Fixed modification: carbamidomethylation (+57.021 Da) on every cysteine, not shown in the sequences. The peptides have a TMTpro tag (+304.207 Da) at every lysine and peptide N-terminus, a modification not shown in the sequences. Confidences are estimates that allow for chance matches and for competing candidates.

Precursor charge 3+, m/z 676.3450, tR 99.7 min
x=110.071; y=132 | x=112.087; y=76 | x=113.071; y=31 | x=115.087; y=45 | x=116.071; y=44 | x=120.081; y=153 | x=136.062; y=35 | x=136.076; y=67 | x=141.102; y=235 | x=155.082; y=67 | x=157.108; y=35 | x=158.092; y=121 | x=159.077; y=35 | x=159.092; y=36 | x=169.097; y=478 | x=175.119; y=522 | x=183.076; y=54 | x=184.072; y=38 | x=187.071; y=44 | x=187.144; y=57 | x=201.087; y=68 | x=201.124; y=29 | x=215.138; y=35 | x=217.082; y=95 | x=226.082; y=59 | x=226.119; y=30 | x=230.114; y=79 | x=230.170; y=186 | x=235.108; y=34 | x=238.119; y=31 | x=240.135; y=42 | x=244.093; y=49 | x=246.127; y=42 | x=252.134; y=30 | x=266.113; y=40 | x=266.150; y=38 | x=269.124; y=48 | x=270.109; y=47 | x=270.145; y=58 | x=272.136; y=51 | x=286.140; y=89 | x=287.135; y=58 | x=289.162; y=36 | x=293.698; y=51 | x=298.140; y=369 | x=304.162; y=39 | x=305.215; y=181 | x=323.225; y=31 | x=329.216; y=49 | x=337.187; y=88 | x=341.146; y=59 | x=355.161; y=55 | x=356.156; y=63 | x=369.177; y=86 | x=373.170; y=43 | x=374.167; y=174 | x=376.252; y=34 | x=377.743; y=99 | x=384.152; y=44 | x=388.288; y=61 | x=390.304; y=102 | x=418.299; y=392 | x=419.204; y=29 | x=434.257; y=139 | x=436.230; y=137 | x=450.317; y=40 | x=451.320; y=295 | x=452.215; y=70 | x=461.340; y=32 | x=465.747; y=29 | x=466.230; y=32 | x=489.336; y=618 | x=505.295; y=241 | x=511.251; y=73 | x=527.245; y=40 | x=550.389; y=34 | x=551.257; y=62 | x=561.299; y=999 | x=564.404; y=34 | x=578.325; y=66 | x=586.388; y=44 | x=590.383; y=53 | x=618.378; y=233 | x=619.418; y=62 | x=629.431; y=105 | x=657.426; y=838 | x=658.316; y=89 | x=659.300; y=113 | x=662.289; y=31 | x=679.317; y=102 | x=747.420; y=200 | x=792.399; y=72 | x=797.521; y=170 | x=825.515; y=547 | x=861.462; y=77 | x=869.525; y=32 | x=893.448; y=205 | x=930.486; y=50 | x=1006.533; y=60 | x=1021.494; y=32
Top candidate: EALENCITLQDFNR, probability 99%
Molecular formula: C80[13C]7H140N22[15N]2O29S; Calculated mass: 2026.0114 Da; Precursor mass error: +0.9 ppm; Backbone bonds with an ion: 13 of 13; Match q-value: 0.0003; Source protein: Condensin complex subunit 3 (NCAPG, Q9BPX3); Residues: 504-517; Organism: Homo sapiens; Residues the ladder does not order: none
Labelled peaks: 175.119 y1, 289.162 y2, 436.230 y3, 551.257 y4, 679.317 y5, 792.399 y6, 893.448 y7, 1006.533 y8, 434.257 b1, 505.295 b2, 618.378 b3, 747.420 b4, 861.462 b5, 1021.494 b6, 157.108 y1-H2O, 158.092 y1-NH3, 272.136 y2-NH3, 419.204 y3-NH3, 662.289 y5-NH3, 590.383 a3, 112.087 immonium R-NH3, 120.081 immonium F, 305.215 tag ion

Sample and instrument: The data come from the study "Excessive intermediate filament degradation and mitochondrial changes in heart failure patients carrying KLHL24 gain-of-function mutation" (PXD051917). The material is from Homo sapiens. The peptides come from proteins digested with trypsin. MS/MS on Orbitrap Exploris 480, fragmentation by HCD.